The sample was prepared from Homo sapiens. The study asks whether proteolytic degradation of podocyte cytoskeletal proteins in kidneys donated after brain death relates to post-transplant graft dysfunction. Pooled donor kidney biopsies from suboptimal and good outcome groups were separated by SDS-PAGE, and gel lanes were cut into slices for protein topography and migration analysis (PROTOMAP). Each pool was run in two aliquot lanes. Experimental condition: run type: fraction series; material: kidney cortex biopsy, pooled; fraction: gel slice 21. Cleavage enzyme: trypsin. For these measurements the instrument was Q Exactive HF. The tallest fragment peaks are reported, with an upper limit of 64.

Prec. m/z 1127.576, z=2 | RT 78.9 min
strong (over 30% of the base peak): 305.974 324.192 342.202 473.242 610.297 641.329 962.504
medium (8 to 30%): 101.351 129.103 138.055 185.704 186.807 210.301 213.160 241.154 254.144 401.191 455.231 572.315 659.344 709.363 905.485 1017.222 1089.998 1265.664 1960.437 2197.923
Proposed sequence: [Delta:H(2)C(2)]-TLTMVSLGC[Carbamidomethyl]GFVGPVVGGWYK
Confidence: 90%
Alternative assignments: none in contention
Modified residues: an acetaldehyde adduct on the N-terminus and carbamidomethylation on C9 | Theoretical neutral mass: 2253.1326 Da | Explained intensity: 72% | Bonds covered: 10 of 20 | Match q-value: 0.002 | Protein match: Mitochondrial inner membrane protein Mpv17 (MPV17, P39210) | Position in protein: 51-71 | Precursor neutral mass: 2253.137 Da | Order taken from the database: T1-L2, L7-C9, G10-V12, P14-V15, G17-K21
Fragment matches: y1-H2O (129.103), a2 (213.160), b2 (241.154), b3-H2O (324.192), b3 (342.202), b4-H2O (455.231), b4 (473.242), b5 (572.315), y5 (610.297), b6-H2O (641.329), b6 (659.344), y6 (709.363), y8 (905.485), y9 (962.504), y12 (1265.664)